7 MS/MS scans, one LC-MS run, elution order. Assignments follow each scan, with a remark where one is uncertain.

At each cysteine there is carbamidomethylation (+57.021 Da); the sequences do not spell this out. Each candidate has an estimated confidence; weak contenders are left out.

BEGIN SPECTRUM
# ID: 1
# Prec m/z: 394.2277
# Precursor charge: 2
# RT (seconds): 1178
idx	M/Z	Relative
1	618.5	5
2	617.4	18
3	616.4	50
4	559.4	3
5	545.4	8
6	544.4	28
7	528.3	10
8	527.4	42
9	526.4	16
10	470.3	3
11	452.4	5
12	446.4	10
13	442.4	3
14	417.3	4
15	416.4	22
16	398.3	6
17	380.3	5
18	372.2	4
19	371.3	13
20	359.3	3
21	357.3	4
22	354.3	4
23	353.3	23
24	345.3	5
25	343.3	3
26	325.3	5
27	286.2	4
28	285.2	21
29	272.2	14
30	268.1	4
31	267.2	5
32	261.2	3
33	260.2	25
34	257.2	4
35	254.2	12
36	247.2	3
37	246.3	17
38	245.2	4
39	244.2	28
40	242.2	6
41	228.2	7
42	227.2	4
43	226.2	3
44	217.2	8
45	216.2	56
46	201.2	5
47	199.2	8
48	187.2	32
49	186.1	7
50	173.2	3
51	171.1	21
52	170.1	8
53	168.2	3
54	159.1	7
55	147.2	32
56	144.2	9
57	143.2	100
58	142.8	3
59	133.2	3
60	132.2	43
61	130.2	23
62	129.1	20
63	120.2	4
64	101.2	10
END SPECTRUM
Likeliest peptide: GWQGVLK
Certainty: 99%
PTMs: none
Monoisotopic mass: 786.4388 Da
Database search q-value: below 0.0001
Protein's organism: Nitrosopumilus maritimus
Order not shown by the fragments: G1-W2
Peaks accounted for: 129.1 [y1-H2O], 130.2 [y1-NH3], 147.2 [y1], 159.1 [W immonium], 216.2 [a2], 226.2 [b2-H2O], 242.2 [y2-H2O], 244.2 [b2], 260.2 [y2], 359.3 [y3], 372.2 [b3], 416.4 [y4], 417.3 [y4 13C], 526.4 [y5-H2O], 527.4 [y5-NH3], 544.4 [y5], 545.4 [y5 13C]

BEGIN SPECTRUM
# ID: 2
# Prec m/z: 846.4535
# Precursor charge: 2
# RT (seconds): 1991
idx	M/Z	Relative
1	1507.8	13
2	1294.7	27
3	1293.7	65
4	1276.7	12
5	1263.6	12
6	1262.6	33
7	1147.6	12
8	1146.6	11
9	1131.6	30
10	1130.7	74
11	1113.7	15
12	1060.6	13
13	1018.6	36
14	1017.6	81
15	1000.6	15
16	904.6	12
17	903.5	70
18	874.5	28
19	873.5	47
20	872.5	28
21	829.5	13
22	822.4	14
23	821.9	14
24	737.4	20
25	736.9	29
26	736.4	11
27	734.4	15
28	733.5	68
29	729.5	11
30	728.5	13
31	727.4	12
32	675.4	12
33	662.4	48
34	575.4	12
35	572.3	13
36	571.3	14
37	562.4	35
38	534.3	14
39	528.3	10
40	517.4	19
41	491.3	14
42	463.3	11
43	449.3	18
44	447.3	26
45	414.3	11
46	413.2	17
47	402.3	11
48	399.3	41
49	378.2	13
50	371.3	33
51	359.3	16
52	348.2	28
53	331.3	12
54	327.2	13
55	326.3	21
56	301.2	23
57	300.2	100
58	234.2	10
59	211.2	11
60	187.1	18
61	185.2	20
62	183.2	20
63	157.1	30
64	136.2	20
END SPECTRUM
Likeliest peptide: AIDVYLNGIASQVNSK
Certainty: 99%
PTMs: none
Monoisotopic mass: 1690.8890 Da
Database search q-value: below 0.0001
Protein's organism: Nitrosopumilus maritimus
Order not shown by the fragments: A1-I2, G8-I9, S15-K16
Peaks accounted for: 136.2 [Y immonium], 157.1 [a2], 185.2 [b2], 234.2 [y2], 300.2 [b3], 331.3 [y3-NH3], 348.2 [y3], 371.3 [a4], 399.3 [b4], 447.3 [y4], 534.3 [a5], 562.4 [b5], 575.4 [y5], 662.4 [y6], 675.4 [b6], 733.5 [y7], 734.4 [y7 13C], 829.5 [b8-NH3 or y8-NH3], 903.5 [y9], 904.6 [y9 13C], 1000.6 [y10-NH3], 1017.6 [y10], 1018.6 [y10 13C], 1113.7 [y11-NH3], 1130.7 [y11], 1131.6 [y11 13C], 1276.7 [y12-NH3], 1293.7 [y12], 1294.7 [y12 13C], 1507.8 [y14]

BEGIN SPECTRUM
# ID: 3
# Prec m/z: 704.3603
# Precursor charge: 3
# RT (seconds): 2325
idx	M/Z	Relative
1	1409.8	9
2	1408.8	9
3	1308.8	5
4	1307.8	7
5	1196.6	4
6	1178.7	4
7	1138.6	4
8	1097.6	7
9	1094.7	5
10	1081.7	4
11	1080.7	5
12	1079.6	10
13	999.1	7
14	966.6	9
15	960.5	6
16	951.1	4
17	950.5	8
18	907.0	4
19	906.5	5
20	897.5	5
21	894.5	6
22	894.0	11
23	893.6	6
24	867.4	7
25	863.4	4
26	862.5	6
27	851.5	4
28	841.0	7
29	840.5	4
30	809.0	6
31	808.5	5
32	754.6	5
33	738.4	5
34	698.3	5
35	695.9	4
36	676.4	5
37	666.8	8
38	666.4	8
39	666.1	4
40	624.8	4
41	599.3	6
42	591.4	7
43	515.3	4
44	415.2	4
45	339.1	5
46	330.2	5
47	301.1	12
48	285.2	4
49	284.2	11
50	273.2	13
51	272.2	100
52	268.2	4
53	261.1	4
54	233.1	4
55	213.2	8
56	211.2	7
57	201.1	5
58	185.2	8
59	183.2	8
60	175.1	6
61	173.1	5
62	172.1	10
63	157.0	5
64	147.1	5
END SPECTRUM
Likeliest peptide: GNEMTEVLVEFPHLKDPR
Certainty: 90%
PTMs: none
Monoisotopic mass: 2110.0517 Da
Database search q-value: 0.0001
Protein's organism: Nitrosopumilus maritimus
Order not shown by the fragments: G1-N2, T5-V9, E10-F11, P12-L14, K15-D16
Peaks accounted for: 172.1 [b2], 175.1 [y1], 272.2 [y2], 284.2 [b3-NH3], 301.1 [b3], 415.2 [b4-NH3], 515.3 [y4], 666.8 [y11-H2O²⁺], 840.5 [y14²⁺], 862.5 [y7], 1138.6 [y9]

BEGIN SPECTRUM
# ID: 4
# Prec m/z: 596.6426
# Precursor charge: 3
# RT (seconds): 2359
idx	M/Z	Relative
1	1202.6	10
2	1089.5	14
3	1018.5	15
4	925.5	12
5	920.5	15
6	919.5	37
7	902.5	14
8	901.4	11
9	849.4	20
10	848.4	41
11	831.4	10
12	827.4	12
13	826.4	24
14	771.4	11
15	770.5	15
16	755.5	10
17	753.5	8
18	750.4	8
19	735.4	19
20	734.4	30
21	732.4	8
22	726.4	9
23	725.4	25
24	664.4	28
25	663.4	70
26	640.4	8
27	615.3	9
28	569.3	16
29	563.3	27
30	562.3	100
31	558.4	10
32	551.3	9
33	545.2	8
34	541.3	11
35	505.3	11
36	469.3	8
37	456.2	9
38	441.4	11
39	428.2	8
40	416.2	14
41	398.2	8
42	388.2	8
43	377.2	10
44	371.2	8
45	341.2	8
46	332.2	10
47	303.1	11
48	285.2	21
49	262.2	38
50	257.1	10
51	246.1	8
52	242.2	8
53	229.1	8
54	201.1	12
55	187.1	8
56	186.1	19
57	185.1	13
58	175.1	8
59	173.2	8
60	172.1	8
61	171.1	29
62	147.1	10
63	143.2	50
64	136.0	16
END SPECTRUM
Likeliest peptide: GIMNGIIAVANATGQDSR
Certainty: 98%
PTMs: none
Monoisotopic mass: 1786.8996 Da
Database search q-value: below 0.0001
Protein's organism: Nitrosopumilus maritimus
Order not shown by the fragments: G1-I2, M3-N4, G5-I6
Peaks accounted for: 143.2 [a2], 171.1 [b2], 175.1 [y1], 262.2 [y2], 332.2 [y6²⁺], 377.2 [y3], 388.2 [a4], 398.2 [b4-H2O], 416.2 [b4], 456.2 [b5-NH3], 505.3 [y4], 558.4 [a6], 562.3 [y5], 569.3 [b6-NH3], 663.4 [y6], 664.4 [y6 13C], 734.4 [y7], 770.5 [b8], 831.4 [y8-NH3], 848.4 [y8], 849.4 [y8 13C], 901.4 [y9-H2O], 919.5 [y9], 920.5 [y9 13C], 1018.5 [y10], 1089.5 [y11], 1202.6 [y12]

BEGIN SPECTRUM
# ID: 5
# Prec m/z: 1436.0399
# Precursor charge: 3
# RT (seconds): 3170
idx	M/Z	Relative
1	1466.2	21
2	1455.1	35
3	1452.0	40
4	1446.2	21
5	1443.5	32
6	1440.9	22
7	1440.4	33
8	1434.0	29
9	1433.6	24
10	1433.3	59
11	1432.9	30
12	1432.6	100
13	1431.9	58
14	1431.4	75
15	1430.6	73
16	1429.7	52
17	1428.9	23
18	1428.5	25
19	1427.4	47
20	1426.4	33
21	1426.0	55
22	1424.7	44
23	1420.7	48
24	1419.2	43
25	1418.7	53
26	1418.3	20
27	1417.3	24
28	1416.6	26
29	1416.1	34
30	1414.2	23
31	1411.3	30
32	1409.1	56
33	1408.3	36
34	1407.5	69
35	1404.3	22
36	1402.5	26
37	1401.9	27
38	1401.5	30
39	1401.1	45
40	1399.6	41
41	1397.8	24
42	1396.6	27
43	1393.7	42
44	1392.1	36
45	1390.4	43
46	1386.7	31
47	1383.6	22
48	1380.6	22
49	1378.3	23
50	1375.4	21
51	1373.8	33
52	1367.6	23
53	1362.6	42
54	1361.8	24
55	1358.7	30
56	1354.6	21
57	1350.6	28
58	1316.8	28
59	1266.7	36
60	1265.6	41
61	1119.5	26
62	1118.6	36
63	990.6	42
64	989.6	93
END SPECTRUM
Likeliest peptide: IVYETEPVTTPIEIPTQSGLESLDDAEIFEPEFNEPTR
Certainty: 60%
Peaks accounted for: 989.6 [y8], 990.6 [y8 13C], 1118.6 [y9], 1119.5 [y9 13C], 1265.6 [y10], 1266.7 [y10 13C]

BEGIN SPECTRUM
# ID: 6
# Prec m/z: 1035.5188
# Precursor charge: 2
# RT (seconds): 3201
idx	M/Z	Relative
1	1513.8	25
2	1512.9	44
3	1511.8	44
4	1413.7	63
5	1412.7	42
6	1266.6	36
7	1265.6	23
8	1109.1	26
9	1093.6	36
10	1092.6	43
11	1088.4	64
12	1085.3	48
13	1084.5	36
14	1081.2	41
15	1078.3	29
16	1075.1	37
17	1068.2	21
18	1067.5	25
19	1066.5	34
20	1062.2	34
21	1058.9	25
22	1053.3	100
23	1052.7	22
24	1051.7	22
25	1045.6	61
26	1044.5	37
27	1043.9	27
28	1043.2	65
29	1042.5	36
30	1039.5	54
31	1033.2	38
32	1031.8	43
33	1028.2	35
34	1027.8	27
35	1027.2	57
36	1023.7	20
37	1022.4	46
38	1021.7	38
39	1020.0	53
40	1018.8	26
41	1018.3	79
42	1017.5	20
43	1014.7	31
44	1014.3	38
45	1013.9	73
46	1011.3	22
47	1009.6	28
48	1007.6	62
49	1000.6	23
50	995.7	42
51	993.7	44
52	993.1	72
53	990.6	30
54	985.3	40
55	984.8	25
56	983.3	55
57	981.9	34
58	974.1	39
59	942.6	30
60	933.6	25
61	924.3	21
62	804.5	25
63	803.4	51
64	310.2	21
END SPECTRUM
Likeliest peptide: FSNPIVFTFVDPEGMEIK
Certainty: 90%
PTMs: none
Monoisotopic mass: 2069.0180 Da
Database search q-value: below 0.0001
Protein's organism: Nitrosopumilus maritimus
Order not shown by the fragments: F1-I5, T8-F9, V10-D11, P12-K18
Peaks accounted for: 803.4 [y7], 804.5 [y7 13C], 1000.6 [y9-NH3], 1017.5 [y9], 1265.6 [y11], 1412.7 [y12], 1511.8 [y13], 1512.9 [y13 13C]

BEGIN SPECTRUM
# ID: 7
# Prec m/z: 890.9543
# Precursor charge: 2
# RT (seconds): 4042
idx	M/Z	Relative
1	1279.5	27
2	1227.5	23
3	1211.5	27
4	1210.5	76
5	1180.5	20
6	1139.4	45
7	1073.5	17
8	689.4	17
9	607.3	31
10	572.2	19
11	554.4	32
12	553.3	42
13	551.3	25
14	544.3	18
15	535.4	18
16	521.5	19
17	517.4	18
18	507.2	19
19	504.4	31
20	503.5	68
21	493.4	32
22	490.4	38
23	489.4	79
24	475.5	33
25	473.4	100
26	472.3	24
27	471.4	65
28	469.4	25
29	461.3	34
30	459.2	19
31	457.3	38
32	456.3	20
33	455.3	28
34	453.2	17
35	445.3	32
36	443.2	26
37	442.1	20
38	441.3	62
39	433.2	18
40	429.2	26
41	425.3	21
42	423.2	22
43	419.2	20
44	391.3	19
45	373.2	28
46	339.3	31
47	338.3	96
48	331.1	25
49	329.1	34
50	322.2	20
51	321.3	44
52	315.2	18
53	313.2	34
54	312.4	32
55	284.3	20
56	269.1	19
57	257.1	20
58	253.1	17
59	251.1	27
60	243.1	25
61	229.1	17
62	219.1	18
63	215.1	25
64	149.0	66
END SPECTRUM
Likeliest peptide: ELGYASSAELAAALTEGK
Certainty: 60%
Peaks accounted for: 215.1 [a2], 243.1 [b2], 315.2 [y3-H2O], 445.3 [b4-H2O], 689.4 [y7], 1073.5 [y11]

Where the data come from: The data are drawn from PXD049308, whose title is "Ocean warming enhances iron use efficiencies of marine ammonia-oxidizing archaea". Sampled organism(s): Nitrosopumilus maritimus SCM1. Recorded for this sample: strain: SCM1; material: whole cells; medium: trace metal clean medium with 1 mM ammonia. The protease used was trypsin. Acquisition was done on Orbitrap Fusion. Expect fragment mass errors of up to 0.5 m/z.